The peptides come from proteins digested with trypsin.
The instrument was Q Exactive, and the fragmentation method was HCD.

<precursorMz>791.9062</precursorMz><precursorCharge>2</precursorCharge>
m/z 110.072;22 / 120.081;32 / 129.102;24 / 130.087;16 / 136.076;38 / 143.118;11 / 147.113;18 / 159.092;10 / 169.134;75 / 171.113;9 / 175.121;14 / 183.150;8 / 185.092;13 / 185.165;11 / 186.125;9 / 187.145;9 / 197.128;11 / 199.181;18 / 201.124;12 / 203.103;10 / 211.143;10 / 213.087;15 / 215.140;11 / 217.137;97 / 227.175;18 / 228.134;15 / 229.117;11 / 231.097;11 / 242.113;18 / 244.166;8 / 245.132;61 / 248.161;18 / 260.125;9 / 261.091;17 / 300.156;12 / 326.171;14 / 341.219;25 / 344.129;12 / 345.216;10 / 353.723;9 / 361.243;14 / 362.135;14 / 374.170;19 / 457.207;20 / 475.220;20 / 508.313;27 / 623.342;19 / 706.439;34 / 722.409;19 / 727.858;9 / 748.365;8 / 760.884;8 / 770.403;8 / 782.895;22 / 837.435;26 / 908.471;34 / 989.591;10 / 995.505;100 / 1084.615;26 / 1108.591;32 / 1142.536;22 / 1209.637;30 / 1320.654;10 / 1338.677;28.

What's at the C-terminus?
K, that is, lysine.

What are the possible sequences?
{"LMETLSADVDFLTK": "firm"}

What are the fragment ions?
[(995.505, "y9"), (217.137, "a2"), (245.132, "b2"), (908.471, "y8"), (120.081, "F immonium"), (1108.591, "y10"), (1209.637, "y11"), (1338.677, "y12"), (508.313, "y4"), (837.435, "y7"), (129.102, "y1-H2O"), (782.895, "parent-H2O^2"), (457.207, "b4-H2O"), (475.220, "b4"), (374.170, "b3"), (722.409, "y6"), (623.342, "y5"), (147.113, "y1"), (248.161, "y2"), (261.091, "int ME"), (130.087, "y1-NH3"), (213.087, "int ET-H2O"), (362.135, "int MET"), (361.243, "y3"), (344.129, "int MET-H2O"), (201.124, "int LS"), (215.140, "int TL"), (197.128, "int TL-H2O"), (231.097, "int ET"), (203.103, "int ET-CO"), (1320.654, "y12-H2O"), (187.145, "int TL-CO")]